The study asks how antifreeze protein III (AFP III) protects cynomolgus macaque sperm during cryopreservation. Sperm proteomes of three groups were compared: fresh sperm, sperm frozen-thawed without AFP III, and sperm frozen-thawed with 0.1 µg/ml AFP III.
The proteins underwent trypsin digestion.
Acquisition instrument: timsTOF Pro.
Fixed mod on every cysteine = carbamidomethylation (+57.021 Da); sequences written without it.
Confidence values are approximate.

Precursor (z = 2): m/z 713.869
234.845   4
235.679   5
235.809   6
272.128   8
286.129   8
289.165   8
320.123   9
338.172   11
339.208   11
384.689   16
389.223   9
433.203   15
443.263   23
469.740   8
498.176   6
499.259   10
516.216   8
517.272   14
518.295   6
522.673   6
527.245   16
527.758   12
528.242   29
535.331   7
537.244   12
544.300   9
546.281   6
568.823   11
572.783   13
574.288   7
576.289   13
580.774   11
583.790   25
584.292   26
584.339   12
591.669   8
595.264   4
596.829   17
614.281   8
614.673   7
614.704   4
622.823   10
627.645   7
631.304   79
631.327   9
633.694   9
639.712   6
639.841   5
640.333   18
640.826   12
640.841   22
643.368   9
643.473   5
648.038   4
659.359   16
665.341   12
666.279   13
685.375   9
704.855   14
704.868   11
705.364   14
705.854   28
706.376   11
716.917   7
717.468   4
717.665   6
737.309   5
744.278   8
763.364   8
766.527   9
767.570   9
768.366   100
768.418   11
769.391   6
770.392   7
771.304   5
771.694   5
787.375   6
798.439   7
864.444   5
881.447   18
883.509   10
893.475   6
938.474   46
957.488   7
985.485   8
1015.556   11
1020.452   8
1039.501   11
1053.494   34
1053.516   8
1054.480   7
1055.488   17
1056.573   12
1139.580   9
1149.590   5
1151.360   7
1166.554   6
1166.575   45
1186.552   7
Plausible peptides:
  FLLDGLHNEVNR (prob. 0.99)
PTMs: none | Cleavages seen: 10 of 11 | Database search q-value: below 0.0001 | Precursor neutral mass: 1425.723 Da | Order not fixed by the main ion series: N11-R12
Fragment matches: y2 = 289.17 | y4 = 517.27 | y5 = 631.33 | y6 = 768.37 | y6^2 = 384.69 | y7 = 881.45 | y8 = 938.47 | y8^2 = 469.74 | y9 = 1053.52 | y9^2 = 527.25 | y10 = 1166.58 | y10^2 = 583.79 | y11^2 = 640.33 | b5 = 546.28 | b6 = 659.36 | b9 = 1039.50 | y2-NH3 = 272.13 | y4-H2O = 499.26 | y5-NH3 = 614.28 | y7-NH3 = 864.44 | a5 = 518.30 | precursor-H2O^2 = 704.87 | precursor-NH3^2 = 705.36 | y10^2 13C = 584.29